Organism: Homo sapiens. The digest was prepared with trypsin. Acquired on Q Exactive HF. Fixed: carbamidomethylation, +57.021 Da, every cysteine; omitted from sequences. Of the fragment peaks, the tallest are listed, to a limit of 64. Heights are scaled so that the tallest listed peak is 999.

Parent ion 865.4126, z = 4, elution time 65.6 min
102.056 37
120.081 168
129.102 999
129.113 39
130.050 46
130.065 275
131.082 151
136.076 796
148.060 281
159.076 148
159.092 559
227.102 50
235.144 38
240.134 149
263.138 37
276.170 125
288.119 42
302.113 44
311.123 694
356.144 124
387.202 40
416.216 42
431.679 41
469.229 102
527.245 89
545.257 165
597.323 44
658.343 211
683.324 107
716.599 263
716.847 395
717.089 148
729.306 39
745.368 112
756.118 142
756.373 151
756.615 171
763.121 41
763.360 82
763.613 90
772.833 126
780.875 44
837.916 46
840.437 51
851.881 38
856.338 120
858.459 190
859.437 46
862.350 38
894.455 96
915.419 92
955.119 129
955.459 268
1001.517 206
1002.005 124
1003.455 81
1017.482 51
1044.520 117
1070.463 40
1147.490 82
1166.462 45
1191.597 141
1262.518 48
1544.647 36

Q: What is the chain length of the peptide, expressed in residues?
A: Peptide length = 28 residues.

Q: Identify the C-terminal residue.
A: Glutamate, written E.

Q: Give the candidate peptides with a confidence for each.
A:
  SAEKEISLWFKPEELVDYKSCAHDWVYE (prob. 0.99)

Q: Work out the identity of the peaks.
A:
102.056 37 E immonium
120.081 168 F immonium
129.102 999 unassigned
129.113 39 unassigned
130.050 46 y1-H2O
130.065 275 unassigned
131.082 151 a2
136.076 796 Y immonium
148.060 281 y1
159.076 148 b2
159.092 559 W immonium
227.102 50 internal-PE
235.144 38 internal-VY-CO
240.134 149 unassigned
263.138 37 internal-VY
276.170 125 internal-FK
288.119 42 b3
302.113 44 internal-DW
311.123 694 y2
356.144 124 internal-PEE
387.202 40 internal-SLW
416.216 42 b4
431.679 41 unassigned
469.229 102 internal-PEEL
527.245 89 b5-H2O
545.257 165 b5
597.323 44 unassigned
658.343 211 b6
683.324 107 internal-PEELVD
716.599 263 unassigned
716.847 395 unassigned
717.089 148 unassigned
729.306 39 y11^2
745.368 112 b7
756.118 142 unassigned
756.373 151 unassigned
756.615 171 unassigned
763.121 41 unassigned
763.360 82 unassigned
763.613 90 unassigned
772.833 126 unassigned
780.875 44 unassigned
837.916 46 b14^2
840.437 51 b8-H2O
851.881 38 unassigned
856.338 120 unassigned
858.459 190 b8
859.437 46 unassigned
862.350 38 unassigned
894.455 96 b15^2
915.419 92 unassigned
955.119 129 b24^3
955.459 268 b24^3 M+1
1001.517 206 b17^2
1002.005 124 unassigned
1003.455 81 unassigned
1017.482 51 unassigned
1044.520 117 b9
1070.463 40 y17^2
1147.490 82 unassigned
1166.462 45 y9
1191.597 141 b10
1262.518 48 unassigned
1544.647 36 unassigned

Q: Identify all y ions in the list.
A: y1, y2, y9, y11 and y17.

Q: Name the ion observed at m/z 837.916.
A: What appears at m/z 837.916 is b14^2, namely the first 14 residues (SAEKEISLWFKPEE), charge 2+.

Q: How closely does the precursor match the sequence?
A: Theoretical m/z = 865.4117, thus error = +1.1 ppm.

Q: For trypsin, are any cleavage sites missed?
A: The count is 2, after K4 and K19.